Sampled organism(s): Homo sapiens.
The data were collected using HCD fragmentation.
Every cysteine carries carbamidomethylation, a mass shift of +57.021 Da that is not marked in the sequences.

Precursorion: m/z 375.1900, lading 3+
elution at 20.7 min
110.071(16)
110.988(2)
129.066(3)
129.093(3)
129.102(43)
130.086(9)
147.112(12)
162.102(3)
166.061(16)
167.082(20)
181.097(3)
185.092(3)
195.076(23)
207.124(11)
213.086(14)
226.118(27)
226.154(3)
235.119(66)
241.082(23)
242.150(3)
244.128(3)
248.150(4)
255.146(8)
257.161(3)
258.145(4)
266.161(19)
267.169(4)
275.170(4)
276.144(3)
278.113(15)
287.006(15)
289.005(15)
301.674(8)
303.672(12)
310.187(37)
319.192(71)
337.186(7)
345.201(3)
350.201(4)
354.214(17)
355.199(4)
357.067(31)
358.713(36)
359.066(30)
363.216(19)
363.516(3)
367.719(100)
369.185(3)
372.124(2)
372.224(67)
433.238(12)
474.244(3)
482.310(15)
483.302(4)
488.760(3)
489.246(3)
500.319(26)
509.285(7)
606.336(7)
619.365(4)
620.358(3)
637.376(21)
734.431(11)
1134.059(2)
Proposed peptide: EEMPHKPQK
Confidence: 99%
Modifications: none
Formula: C48H78N14O15S
Error: -0.9 ppm
Source protein: Origin recognition complex subunit 6 (ORC6, Q9Y5N6)
Organism: Homo sapiens
Order taken from the database: none
Explained peaks:
- imm H, 110.071
- y1-18, 129.102
- y1-17, 130.086
- y1, 147.112
- int PH-28, 207.124
- int PQ, 226.118
- int KP, 226.154
- int PH, 235.119
- b2-18, 241.082
- y4-17^2, 242.150
- y2-18, 257.161
- y2-17, 258.145
- int HK, 266.161
- y2, 275.170
- y5^2, 319.192
- y3-18, 354.214
- y3-17, 355.199
- int PHK, 363.216
- y6^2, 367.719
- precursor-18^3, 369.185
- b3-18, 372.124
- y3, 372.224
- y7^2, 433.238
- y4-18, 482.310
- y8-17^2, 489.246
- y4, 500.319
- y5, 637.376
- y6, 734.431